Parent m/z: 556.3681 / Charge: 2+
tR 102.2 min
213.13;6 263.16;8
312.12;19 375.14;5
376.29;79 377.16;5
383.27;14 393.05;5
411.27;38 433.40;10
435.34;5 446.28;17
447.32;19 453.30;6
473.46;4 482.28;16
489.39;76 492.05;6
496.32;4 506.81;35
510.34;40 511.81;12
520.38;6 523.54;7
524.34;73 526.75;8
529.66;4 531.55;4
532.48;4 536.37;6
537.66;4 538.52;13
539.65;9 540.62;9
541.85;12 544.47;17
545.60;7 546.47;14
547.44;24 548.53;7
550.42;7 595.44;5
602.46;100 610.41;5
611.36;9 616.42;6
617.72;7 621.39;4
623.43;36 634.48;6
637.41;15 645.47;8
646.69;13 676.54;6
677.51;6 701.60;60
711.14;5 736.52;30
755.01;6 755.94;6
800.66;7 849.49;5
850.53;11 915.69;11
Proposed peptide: VPDVVLIK[+229.1629]
ID confidence: 99%
Next best: none found
Modified residues: a TMT 6/10/11-plex tag on K8 | Formula: C50[13C]4H95N10[15N]O13 | Explained intensity: 56% | Backbone bonds with an ion: 7 of 7 | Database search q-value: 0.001 | Species: Homo sapiens
Identified fragments:
312.12	b_3
376.29	y_1
377.16	y_1 iso1
383.27	a_4
411.27	b_4
489.39	y_2
506.81	y_7++
510.34	b_5
547.44	precursor-H2O++
595.44	a_6
602.46	y_3
623.43	b_6
701.60	y_4
736.52	b_7
800.66	y_5
915.69	y_6

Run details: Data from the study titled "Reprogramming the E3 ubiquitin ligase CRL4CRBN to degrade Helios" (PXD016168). The sample under study is from Homo sapiens. The sample: run type: fraction series; strain: Jurkat; material: cells; health: T-cell acute lymphoblastic leukemia cell line; time: 4 hours; tmt channels: vehicle (DMSO) x3, ALV1 1 µM, ALV2 1 µM; fraction: 22. Digestion protease: trypsin. MS2 spectra: CID, acquired on Orbitrap Fusion Lumos. Fragments were measured at unit resolution, so match them within 0.5 m/z.